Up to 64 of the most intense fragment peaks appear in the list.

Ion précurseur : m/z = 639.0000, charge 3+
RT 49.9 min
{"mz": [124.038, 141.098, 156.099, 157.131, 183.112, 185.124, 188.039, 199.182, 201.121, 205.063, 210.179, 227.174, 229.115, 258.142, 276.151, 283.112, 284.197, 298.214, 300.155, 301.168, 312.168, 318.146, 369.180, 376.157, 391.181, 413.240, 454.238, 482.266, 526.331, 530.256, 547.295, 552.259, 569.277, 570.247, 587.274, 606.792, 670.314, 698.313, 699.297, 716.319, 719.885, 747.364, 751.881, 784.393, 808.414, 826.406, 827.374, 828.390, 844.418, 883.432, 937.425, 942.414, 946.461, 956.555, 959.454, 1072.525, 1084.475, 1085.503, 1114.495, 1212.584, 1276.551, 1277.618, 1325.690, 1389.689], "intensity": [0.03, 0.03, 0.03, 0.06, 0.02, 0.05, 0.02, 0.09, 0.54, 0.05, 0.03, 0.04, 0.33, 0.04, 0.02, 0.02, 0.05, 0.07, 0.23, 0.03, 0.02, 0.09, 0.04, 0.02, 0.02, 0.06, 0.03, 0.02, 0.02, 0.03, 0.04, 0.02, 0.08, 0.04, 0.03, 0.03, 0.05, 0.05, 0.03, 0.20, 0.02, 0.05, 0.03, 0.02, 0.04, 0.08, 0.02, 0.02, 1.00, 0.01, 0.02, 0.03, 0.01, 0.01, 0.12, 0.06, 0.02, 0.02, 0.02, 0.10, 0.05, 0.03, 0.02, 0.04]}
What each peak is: y2 = 276.151, y3 = 391.181, y6 = 747.364, y7 = 844.418, y8 = 959.454, y9 = 1072.525, y12 = 1389.689, y13(2+) = 751.881, y14(2+) = 808.414, b2 = 229.115, b3 = 300.155, b4 = 413.240, b5 = 526.331, b9 = 956.555, y2-H2O = 258.142, y4-NH3 = 530.256, y7-H2O = 826.406, y7-NH3 = 827.374, y8-NH3 = 942.414, y11-CH4SO = 1212.584, y13-CH4SO(2+) = 719.885, a2 = 201.121, internal IL-CO = 199.182, internal GM[+15.9949] = 205.063, internal IL = 227.174, internal LLG = 284.197, internal LAI = 298.214, internal LGM[+15.9949] = 318.146, internal M[+15.9949]LD = 376.157, internal PAER = 454.238, internal PAERDE = 698.313
Best match: DLAILLGM[+15.9949]LDPAERDEK
Match probability: 0.99
Modified residues: oxidation on M8
Molecular formula: C82H139N21O29S
Theoretical neutral mass: 1913.9768 Da
Precursor mass error: +0.7 ppm
Share of listed intensity explained: 74%
Bonds covered: 10 of 16
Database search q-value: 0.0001
From protein: Peroxiredoxin-6 (PRDX6, A0A5F9DUR5)
Taxon: Oryctolagus cuniculus

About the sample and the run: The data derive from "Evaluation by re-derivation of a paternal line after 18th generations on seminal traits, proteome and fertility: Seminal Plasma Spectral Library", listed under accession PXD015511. This one is from Oryctolagus cuniculus. Sample conditions: strain: paternal line R; material: seminal plasma; extract: 1D SDS-PAGE gel slices, in-gel trypsin digest. The proteins had been digested by trypsin. Tandem mass spectra were obtained on TripleTOF 5600.